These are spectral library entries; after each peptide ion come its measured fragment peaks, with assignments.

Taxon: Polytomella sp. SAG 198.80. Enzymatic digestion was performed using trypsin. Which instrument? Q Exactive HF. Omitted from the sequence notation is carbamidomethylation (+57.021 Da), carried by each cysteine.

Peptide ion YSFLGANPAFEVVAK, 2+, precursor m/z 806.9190
[120.08, 121] <imm. F>|[129.10, 32] <y1-H2O>|[136.07, 68] <imm. Y>|[175.12, 37]|[185.16, 41]
[187.14, 46]|[235.11, 39]|[251.10, 51] <b2>|[261.16, 33]|[288.20, 94]
[317.22, 72] <y3>|[328.19, 48] <internal-EVV>|[339.20, 32]|[380.16, 228] <b3-H2O>|[398.17, 45] <b3>
[416.28, 76] <y4>|[445.21, 156] <internal-PAFE>|[458.24, 37]|[471.29, 54]|[475.25, 40] <internal-FEVV>
[488.19, 31]|[516.28, 36]|[542.32, 302]|[544.27, 194] <internal-PAFEV>|[549.29, 36]
[559.25, 99]|[587.26, 32]|[592.30, 97]|[613.37, 48]|[615.31, 38]
[627.31, 55]|[629.39, 69]|[643.35, 130]|[648.30, 56]|[653.32, 42]
[658.31, 60]|[684.83, 56]|[692.40, 42] <y6>|[714.37, 52]|[723.34, 222]
[744.41, 62]|[757.37, 68]|[763.43, 62] <y7>|[769.35, 58]|[776.37, 44]
[786.37, 171]|[789.38, 63]|[794.38, 404]|[813.34, 72]|[843.48, 69]
[860.48, 628] <y8>|[885.44, 103]|[891.39, 64]|[907.46, 190]|[914.53, 286]
[928.44, 93]|[974.52, 184] <y9>|[986.48, 124]|[1008.51, 344]|[1027.59, 237]
[1045.56, 160] <y10>|[1102.58, 999] <y11>|[1171.56, 297]|[1215.66, 206] <y12>
Match confidence: 99%

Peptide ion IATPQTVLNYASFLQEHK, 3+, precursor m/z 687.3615
[120.08, 112] <imm. F>|[129.10, 69] <y1-H2O>|[136.07, 155] <imm. Y>|[159.09, 60]|[171.15, 64]
[175.12, 79]|[185.13, 105] <b2>|[327.16, 84] <internal-TPQ>|[342.13, 142]|[407.15, 59]
[419.23, 80]|[436.23, 250]|[455.22, 61]|[508.27, 74]|[523.25, 98]
[539.31, 60] <internal-PQTVL>|[541.27, 88] <y4>|[557.34, 516]|[564.32, 72]|[594.33, 62] <b6-H2O>
[623.32, 129]|[636.35, 87] <y5-H2O>|[641.35, 96]|[654.35, 340] <y5>|[662.32, 330]
[665.32, 63]|[668.32, 133]|[672.36, 68]|[681.31, 64]|[693.39, 75] <b7-H2O>
[714.36, 72]|[718.37, 75]|[727.34, 555]|[731.40, 94]|[734.41, 74]
[747.40, 117]|[760.34, 72]|[775.40, 175] <y13++>|[779.39, 125]|[781.33, 155]
[790.40, 368]|[801.42, 179] <y6>|[816.41, 159]|[836.41, 476]|[858.44, 173]
[864.40, 104]|[870.44, 149] <y7-H2O>|[888.45, 999] <y7>|[894.42, 179]|[903.51, 107]
[927.51, 230]|[935.47, 168]|[959.48, 733] <y8>|[973.47, 397]|[1036.52, 255]
[1045.53, 322]|[1055.59, 123]|[1086.55, 194]|[1122.56, 269] <y9>|[1129.60, 149]
[1153.60, 238]|[1230.61, 649]|[1236.59, 560] <y10>|[1343.68, 616]
Match confidence: 99%

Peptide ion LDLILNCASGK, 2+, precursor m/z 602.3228
[110.07, 28]|[120.08, 106]|[129.10, 52] <y1-H2O>|[136.08, 29]|[147.11, 30] <y1>
[175.12, 107]|[186.09, 29]|[199.18, 78] <internal-LI-CO>|[201.12, 84] <a2>|[204.13, 20] <y2>
[216.13, 20]|[221.13, 22]|[227.17, 36] <internal-LI>|[229.12, 135] <b2>|[237.12, 20]
[262.15, 26]|[267.15, 103]|[271.17, 93]|[272.16, 33]|[275.08, 28] <internal-NC>
[288.20, 21]|[291.17, 104] <y3>|[295.14, 40]|[296.20, 93]|[314.15, 22]
[314.20, 65] <a3>|[331.23, 25]|[342.20, 225] <b3>|[343.19, 60]|[345.22, 22]
[362.20, 88] <y4>|[368.19, 23]|[375.23, 45]|[378.18, 30]|[384.26, 33]
[388.17, 35]|[402.27, 36]|[409.28, 37]|[427.29, 33] <a4>|[439.23, 21]
[455.29, 31] <b4>|[461.19, 21]|[471.29, 30]|[487.21, 21]|[488.32, 43]
[504.24, 54]|[522.23, 160] <y5>|[525.25, 23]|[531.32, 104]|[561.27, 45]
[578.25, 30]|[583.39, 162]|[619.25, 72] <y6-NH3>|[628.27, 100]|[632.37, 69]
[636.27, 458] <y6>|[642.36, 64]|[646.31, 59]|[660.33, 61]|[663.79, 87]
[749.36, 999] <y7>|[783.41, 81]|[862.45, 434] <y8>|[975.53, 143] <y9>
Match confidence: 99%

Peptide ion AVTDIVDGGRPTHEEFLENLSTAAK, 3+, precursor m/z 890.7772
[129.10, 14] <y1-H2O>|[143.12, 52] <a2>|[147.11, 17] <y1>|[171.11, 49] <b2>|[175.12, 13]
[201.12, 14] <y2-NH3>|[210.02, 15]|[217.08, 16] <internal-TD>|[218.15, 16] <y2>|[228.13, 13] <internal-NL>
[229.12, 10] <internal-DI>|[272.16, 14] <b3>|[289.18, 24] <y3>|[303.91, 12]|[330.16, 32] <internal-TDI>
[357.17, 16] <internal-LEN>|[369.18, 18] <b4-H2O>|[387.18, 77] <b4>|[390.23, 24] <y4>|[401.20, 21]
[429.23, 17] <internal-VTDI>|[453.84, 12]|[472.27, 33] <a5>|[477.26, 63] <y5>|[484.27, 24]
[489.26, 14]|[500.27, 33] <b5>|[533.24, 19]|[539.74, 19]|[617.25, 23]
[633.27, 24]|[684.81, 35]|[703.35, 101]|[735.35, 38]|[742.83, 40]
[761.38, 39]|[768.86, 37]|[789.37, 104] <b15++>|[791.36, 168]|[798.37, 80]
[825.89, 42]|[827.39, 51]|[833.42, 108]|[848.40, 126]|[850.37, 58]
[857.41, 58]|[861.41, 48]|[864.41, 47]|[905.93, 49]|[921.45, 70]
[946.52, 50] <y9>|[950.45, 70]|[978.98, 638] <y18++>|[984.48, 84]|[1012.97, 72]
[1036.50, 680] <y19++>|[1041.49, 77]|[1077.51, 163] <y20-NH3++>|[1086.03, 999] <y20++>|[1142.56, 357] <y21++>
[1191.55, 95]|[1200.08, 304] <y22++>|[1242.12, 84]|[1250.61, 589] <y23++>
Match confidence: 99%